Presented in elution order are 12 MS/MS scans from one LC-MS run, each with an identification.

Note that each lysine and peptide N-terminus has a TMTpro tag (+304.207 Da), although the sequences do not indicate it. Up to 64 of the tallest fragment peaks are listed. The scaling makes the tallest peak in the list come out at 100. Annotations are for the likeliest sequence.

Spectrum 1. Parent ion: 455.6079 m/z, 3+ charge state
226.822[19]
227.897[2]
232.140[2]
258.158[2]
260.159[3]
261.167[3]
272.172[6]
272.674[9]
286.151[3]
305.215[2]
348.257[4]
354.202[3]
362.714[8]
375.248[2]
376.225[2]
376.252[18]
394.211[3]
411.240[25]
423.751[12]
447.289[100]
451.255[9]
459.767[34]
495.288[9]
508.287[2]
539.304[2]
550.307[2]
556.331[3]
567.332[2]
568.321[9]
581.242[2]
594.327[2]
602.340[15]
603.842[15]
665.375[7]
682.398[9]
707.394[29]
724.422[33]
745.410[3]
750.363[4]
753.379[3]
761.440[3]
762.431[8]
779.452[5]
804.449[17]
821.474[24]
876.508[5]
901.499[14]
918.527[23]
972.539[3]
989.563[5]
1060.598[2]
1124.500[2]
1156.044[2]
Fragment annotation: 272.172 [y2]; 556.331 [y4]; 724.422 [y6]; 362.714 [y6++]; 821.474 [y7]; 411.240 [y7++]; 918.527 [y8]; 459.767 [y8++]; 989.563 [y9]; 495.288 [y9++]; 376.252 [b1]; 447.289 [b2]; 539.304 [y4-NH3]; 707.394 [y6-NH3]; 354.202 [y6-NH3++]; 804.449 [y7-NH3]; 901.499 [y8-NH3]; 451.255 [y8-NH3++]; 972.539 [y9-NH3]; 348.257 [a1]; 394.211 [int PPAQ]; 550.307 [int PPAQR]; 305.215 [cleaved tag]
Top candidate: AAPPPAQRPR
Certainty: 99%

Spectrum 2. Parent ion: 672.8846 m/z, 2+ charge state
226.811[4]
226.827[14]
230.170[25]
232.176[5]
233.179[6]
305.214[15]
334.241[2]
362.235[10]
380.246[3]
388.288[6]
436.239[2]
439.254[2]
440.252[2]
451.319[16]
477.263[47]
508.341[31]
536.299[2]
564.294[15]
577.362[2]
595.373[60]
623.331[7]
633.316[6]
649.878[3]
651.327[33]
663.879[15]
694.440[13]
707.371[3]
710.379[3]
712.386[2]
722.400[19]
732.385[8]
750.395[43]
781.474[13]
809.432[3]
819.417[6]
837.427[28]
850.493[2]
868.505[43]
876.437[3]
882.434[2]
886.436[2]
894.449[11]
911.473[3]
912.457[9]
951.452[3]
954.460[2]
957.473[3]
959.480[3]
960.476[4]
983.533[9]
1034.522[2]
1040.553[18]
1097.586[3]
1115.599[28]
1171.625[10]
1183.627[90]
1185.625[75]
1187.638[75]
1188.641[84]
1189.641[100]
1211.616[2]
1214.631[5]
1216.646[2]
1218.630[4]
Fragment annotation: 451.319 [y1]; 508.341 [y2]; 595.373 [y3]; 694.440 [y4]; 781.474 [y5]; 868.505 [y6]; 983.533 [y7]; 362.235 [b1]; 477.263 [b2]; 564.294 [b3]; 651.327 [b4]; 750.395 [b5]; 837.427 [b6]; 894.449 [b7]; 577.362 [y3-H2O]; 850.493 [y6-H2O]; 633.316 [b4-H2O]; 732.385 [b5-H2O]; 819.417 [b6-H2O]; 876.437 [b7-H2O]; 334.241 [a1]; 536.299 [a3]; 623.331 [a4]; 722.400 [a5]; 809.432 [a6]; 663.879 [parent-H2O++]; 305.214 [cleaved tag]
Top candidate: GDSSVSGK
Certainty: 99%

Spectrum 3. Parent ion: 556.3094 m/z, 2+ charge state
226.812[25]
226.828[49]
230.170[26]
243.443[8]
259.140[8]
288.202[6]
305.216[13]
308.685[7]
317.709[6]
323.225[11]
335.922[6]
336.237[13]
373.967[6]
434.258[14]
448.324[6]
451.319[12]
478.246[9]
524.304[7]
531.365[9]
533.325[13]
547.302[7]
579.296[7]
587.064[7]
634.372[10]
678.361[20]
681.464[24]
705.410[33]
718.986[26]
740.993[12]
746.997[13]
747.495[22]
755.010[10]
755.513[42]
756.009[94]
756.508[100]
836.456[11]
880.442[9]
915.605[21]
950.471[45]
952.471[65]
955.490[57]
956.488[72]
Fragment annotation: 478.246 [y4]; 579.296 [y5]; 678.361 [y6]; 434.258 [b1]; 533.325 [b2]; 634.372 [b3]; 705.410 [b4]; 836.456 [b5]; 259.140 [y2-NH3]; 547.302 [parent-H2O++]; 305.216 [cleaved tag]
Top candidate: EVTAMTR
Certainty: 90%

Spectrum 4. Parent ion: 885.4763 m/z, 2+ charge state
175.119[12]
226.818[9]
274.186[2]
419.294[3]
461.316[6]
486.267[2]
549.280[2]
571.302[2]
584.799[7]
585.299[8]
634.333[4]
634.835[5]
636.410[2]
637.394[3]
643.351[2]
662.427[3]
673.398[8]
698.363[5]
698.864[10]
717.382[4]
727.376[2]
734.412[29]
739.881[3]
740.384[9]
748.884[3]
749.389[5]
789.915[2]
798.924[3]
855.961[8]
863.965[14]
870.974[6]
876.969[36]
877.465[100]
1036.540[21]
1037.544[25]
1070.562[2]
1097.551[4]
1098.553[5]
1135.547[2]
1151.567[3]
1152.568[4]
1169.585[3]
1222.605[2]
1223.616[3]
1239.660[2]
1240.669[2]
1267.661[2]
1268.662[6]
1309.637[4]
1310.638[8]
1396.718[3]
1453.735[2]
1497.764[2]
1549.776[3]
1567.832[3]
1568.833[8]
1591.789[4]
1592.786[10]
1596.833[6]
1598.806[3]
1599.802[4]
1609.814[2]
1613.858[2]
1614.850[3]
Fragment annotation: 175.119 [y1]; 274.186 [y2]; 673.398 [y6]; 1036.540 [y9]; 1151.567 [y10]; 1222.605 [y11]; 1309.637 [y12]; 461.316 [b1]; 734.412 [b4]; 1097.551 [b7]; 549.280 [b7++]; 584.799 [b8++]; 1267.661 [b9]; 634.333 [b9++]; 698.363 [b10++]; 748.884 [b11++]; 486.267 [y4-NH3]; 717.382 [b4-NH3]; 739.881 [b11-H2O++]; 1239.660 [a9]; 876.969 [parent-NH3++]; 585.299 [b8++ isotope]; 634.835 [b9++ isotope]; 749.389 [b11++ isotope]; 1037.544 [y9 isotope]; 1098.553 [b7 isotope]; 1152.568 [y10 isotope]; 1240.669 [a9 isotope]
Top candidate: RSADFSEAVQTVR
Certainty: 99%

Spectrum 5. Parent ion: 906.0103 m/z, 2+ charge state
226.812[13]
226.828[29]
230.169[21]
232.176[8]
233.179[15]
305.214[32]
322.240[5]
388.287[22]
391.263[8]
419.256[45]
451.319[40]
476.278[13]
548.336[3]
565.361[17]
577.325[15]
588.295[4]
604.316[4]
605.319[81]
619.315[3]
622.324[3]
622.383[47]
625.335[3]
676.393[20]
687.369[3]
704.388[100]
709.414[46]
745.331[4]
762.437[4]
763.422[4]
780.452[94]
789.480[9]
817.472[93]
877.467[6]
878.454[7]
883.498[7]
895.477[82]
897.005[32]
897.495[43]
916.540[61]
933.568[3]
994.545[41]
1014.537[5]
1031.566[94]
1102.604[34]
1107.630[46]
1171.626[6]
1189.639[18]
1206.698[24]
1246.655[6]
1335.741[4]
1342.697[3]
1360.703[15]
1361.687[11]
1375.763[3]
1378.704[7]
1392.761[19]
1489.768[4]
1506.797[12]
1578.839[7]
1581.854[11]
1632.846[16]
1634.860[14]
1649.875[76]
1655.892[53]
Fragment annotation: 451.319 [y1]; 565.361 [y2]; 622.383 [y3]; 709.414 [y4]; 780.452 [y5]; 895.477 [y6]; 994.545 [y7]; 1107.630 [y8]; 1206.698 [y9]; 1335.741 [y10]; 1392.761 [y11]; 419.256 [b1]; 476.278 [b2]; 605.319 [b3]; 704.388 [b4]; 817.472 [b5]; 916.540 [b6]; 1031.566 [b7]; 1102.604 [b8]; 1189.639 [b9]; 1246.655 [b10]; 1360.703 [b11]; 548.336 [y2-NH3]; 762.437 [y5-H2O]; 763.422 [y5-NH3]; 877.467 [y6-H2O]; 878.454 [y6-NH3]; 588.295 [b3-NH3]; 1014.537 [b7-NH3]; 1171.626 [b9-H2O]; 1342.697 [b11-H2O]; 391.263 [a1]; 577.325 [a3]; 676.393 [a4]; 789.480 [a5]; 897.005 [parent-H2O++]; 897.495 [parent-NH3++]; 305.214 [cleaved tag]
Top candidate: NGEVLVDASGNK
Certainty: 99%

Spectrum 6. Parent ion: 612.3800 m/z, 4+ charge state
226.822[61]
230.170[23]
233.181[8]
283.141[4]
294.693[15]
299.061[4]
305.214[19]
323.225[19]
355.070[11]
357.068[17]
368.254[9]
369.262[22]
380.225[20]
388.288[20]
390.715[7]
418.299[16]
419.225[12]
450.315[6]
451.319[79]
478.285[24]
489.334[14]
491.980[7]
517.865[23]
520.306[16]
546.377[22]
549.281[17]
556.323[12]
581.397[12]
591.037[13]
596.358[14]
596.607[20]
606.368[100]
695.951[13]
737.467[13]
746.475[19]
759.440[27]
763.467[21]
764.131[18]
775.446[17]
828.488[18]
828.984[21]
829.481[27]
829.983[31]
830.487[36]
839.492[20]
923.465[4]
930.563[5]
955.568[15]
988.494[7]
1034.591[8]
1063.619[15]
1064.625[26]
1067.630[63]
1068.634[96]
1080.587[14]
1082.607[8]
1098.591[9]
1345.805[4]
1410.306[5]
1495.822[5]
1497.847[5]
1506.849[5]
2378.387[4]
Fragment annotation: 451.319 [y1]; 294.693 [y2++]; 759.440 [y5]; 380.225 [y5++]; 955.568 [y7]; 478.285 [y7++]; 418.299 [b1]; 489.334 [b2]; 517.865 [b4++]; 546.377 [b5++]; 695.951 [b8++]; 746.475 [b9++]; 737.467 [b9-H2O++]; 305.214 [cleaved tag]
Top candidate: LAIKGPTTTPVGGGHK
Certainty: 99%

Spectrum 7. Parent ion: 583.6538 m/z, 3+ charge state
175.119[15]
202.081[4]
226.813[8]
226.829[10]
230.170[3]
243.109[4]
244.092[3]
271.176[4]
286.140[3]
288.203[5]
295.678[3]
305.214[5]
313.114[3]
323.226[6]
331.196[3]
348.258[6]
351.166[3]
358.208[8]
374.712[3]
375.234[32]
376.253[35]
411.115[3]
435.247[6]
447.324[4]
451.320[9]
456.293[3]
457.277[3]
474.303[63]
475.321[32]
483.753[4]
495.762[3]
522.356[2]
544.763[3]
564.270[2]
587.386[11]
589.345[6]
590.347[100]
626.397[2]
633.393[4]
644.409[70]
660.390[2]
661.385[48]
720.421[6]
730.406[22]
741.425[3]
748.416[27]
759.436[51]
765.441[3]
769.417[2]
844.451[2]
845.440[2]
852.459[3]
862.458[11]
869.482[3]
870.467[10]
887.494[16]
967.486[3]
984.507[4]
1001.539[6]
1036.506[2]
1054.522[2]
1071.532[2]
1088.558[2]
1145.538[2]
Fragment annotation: 175.119 [y1]; 288.203 [y2]; 375.234 [y3]; 474.303 [y4]; 587.386 [y5]; 644.409 [y6]; 759.436 [y7]; 887.494 [y8]; 1001.539 [y9]; 376.253 [b1]; 475.321 [b2]; 590.347 [b3]; 661.385 [b4]; 748.416 [b5]; 862.458 [b6]; 271.176 [y2-NH3]; 358.208 [y3-NH3]; 456.293 [y4-H2O]; 457.277 [y4-NH3]; 626.397 [y6-H2O]; 741.425 [y7-H2O]; 869.482 [y8-H2O]; 870.467 [y8-NH3]; 435.247 [y8-H2O++]; 984.507 [y9-NH3]; 730.406 [b5-H2O]; 844.451 [b6-H2O]; 845.440 [b6-NH3]; 1145.538 [b9-NH3]; 348.258 [a1]; 447.324 [a2]; 633.393 [a4]; 720.421 [a5]; 202.081 [int SN]; 243.109 [int NQ]; 244.092 [int QD]; 286.140 [int VDA]; 305.214 [cleaved tag]
Top candidate: AVDASNQDGIVSLR
Certainty: 99%

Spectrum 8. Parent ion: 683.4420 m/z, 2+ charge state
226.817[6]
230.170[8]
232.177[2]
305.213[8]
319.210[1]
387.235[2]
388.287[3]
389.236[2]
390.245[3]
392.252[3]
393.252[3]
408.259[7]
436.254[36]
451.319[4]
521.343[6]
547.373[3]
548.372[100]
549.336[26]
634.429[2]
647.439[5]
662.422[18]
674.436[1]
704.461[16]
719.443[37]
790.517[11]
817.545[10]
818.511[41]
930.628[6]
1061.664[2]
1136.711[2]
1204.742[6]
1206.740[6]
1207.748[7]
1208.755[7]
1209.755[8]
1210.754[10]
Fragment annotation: 451.319 [y1]; 548.372 [y2]; 647.439 [y3]; 704.461 [y4]; 817.545 [y5]; 930.628 [y6]; 436.254 [b1]; 549.336 [b2]; 662.422 [b3]; 719.443 [b4]; 818.511 [b5]; 408.259 [a1]; 521.343 [a2]; 634.429 [a3]; 790.517 [a5]; 674.436 [parent-H2O++]; 305.213 [cleaved tag]
Top candidate: MIIGVPK
Certainty: 99%

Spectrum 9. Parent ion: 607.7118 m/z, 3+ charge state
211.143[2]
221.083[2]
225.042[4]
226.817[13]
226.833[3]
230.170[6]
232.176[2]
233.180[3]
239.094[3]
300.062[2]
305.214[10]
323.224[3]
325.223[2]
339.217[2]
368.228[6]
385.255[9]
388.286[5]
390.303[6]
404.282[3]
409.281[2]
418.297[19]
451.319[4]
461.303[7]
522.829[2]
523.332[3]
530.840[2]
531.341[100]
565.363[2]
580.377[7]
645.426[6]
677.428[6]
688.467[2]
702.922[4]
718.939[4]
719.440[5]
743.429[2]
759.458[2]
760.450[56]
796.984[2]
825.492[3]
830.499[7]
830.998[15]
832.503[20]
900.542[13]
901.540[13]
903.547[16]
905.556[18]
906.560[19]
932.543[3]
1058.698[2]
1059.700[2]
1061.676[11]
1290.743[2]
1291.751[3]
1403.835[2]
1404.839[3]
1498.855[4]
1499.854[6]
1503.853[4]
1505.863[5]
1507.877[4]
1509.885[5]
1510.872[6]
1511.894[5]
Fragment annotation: 385.255 [y3]; 409.281 [y4++]; 1061.676 [y6]; 531.341 [y6++]; 1290.743 [y8]; 1403.835 [y9]; 418.297 [b1]; 645.426 [b3]; 760.450 [b4]; 718.939 [b7++]; 368.228 [y3-NH3]; 522.829 [y6-NH3++]; 743.429 [b4-NH3]; 390.303 [a1]; 211.143 [int PL]; 580.377 [int FK]; 677.428 [int PFK]; 305.214 [cleaved tag]; 523.332 [y6-NH3++ isotope]; 719.440 [b7++ isotope]; 1291.751 [y8 isotope]; 1404.839 [y9 isotope]
Top candidate: LINDPFKPLR
Certainty: 98%

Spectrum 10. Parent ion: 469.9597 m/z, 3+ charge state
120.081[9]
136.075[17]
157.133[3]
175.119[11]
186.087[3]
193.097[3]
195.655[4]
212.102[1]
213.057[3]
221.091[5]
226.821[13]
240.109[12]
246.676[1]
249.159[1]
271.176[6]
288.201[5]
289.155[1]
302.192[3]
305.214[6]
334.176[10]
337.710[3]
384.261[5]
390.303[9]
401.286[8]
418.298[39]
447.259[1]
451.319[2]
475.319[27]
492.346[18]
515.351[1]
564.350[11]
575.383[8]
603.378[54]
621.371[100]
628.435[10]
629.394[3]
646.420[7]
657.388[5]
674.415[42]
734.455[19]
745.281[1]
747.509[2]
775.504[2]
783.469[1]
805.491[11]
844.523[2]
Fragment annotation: 175.119 [y1]; 288.201 [y2]; 401.286 [y3]; 564.350 [y4]; 621.371 [y5]; 734.455 [y6]; 805.491 [y7]; 418.298 [b1]; 475.319 [b2]; 603.378 [b3]; 674.415 [b4]; 844.523 [b6]; 271.176 [y2-NH3]; 384.261 [y3-NH3]; 657.388 [b4-NH3]; 390.303 [a1]; 575.383 [a3]; 646.420 [a4]; 186.087 [int GQ]; 193.097 [int GY-CO]; 221.091 [int GY]; 334.176 [int IGY]; 447.259 [int IGYL]; 136.075 [immonium Y]; 305.214 [cleaved tag]
Top candidate: IGQAIGYLLR
Certainty: 99%

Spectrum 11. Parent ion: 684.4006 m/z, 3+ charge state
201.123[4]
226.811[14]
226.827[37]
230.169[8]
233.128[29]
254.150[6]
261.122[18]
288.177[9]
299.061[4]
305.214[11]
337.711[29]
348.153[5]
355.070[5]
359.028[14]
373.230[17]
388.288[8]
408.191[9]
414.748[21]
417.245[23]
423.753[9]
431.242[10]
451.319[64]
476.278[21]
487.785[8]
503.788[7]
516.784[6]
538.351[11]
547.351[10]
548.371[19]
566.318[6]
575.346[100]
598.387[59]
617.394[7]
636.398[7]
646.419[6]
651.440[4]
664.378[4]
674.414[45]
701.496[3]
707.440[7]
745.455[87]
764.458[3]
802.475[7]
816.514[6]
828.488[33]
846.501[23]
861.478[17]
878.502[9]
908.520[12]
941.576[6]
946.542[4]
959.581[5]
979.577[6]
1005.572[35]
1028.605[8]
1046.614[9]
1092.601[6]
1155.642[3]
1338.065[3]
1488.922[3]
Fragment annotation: 451.319 [y1]; 598.387 [y2]; 373.230 [y3++]; 908.520 [y4]; 1005.572 [y5]; 1092.601 [y6]; 476.278 [b2]; 575.346 [b3]; 674.414 [b4]; 745.455 [b5]; 846.501 [b6]; 959.581 [b7]; 1046.614 [b8]; 828.488 [b6-H2O]; 941.576 [b7-H2O]; 1028.605 [b8-H2O]; 547.351 [a3]; 646.419 [a4]; 201.123 [int LS]; 233.128 [int PY-CO]; 261.122 [int PY]; 348.153 [int SPY]; 408.191 [int PYF]; 305.214 [cleaved tag]
Top candidate: GNVVATLSPYFFK
Certainty: 99%

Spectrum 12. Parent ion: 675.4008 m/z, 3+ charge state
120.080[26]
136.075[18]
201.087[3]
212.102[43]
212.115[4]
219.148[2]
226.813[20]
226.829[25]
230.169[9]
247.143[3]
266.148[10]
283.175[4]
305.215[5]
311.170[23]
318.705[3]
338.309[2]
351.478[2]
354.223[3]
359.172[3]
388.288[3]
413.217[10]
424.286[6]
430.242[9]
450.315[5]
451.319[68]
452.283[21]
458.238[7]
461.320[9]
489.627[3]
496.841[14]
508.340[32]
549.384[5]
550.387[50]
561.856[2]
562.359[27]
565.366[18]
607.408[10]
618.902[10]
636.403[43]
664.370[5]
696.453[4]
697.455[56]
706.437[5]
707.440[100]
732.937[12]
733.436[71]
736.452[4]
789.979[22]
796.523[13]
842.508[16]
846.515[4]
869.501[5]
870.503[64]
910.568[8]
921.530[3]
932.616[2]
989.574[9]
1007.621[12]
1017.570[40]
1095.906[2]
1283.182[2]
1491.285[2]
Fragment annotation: 451.319 [y1]; 550.387 [y2]; 697.455 [y3]; 796.523 [y4]; 910.568 [y5]; 1007.621 [y6]; 452.283 [b1]; 565.366 [b2]; 636.403 [b3]; 707.440 [b4]; 870.503 [b5]; 1017.570 [b6]; 424.286 [a1]; 842.508 [a5]; 989.574 [a6]; 212.102 [int PN]; 219.148 [int VF-CO]; 247.143 [int VF]; 311.170 [int PNV]; 359.172 [int FPN]; 458.238 [int FPNV]; 120.080 [immonium F]; 136.075 [immonium Y]; 305.215 [cleaved tag]
Top candidate: FIAAYFPNVFVK
Certainty: 99%

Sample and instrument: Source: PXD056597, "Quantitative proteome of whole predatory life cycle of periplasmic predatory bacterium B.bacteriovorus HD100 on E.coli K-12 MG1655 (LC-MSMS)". Sample organism: Bdellovibrio bacteriovorus HD100. Conditions of this sample: strain: HD100 and K-12 MG1655; material: cell pellet; genotype: wild type; medium: Ca/HEPES buffer. The peptides come from proteins digested with trypsin. Spectrometer: Orbitrap Fusion Lumos.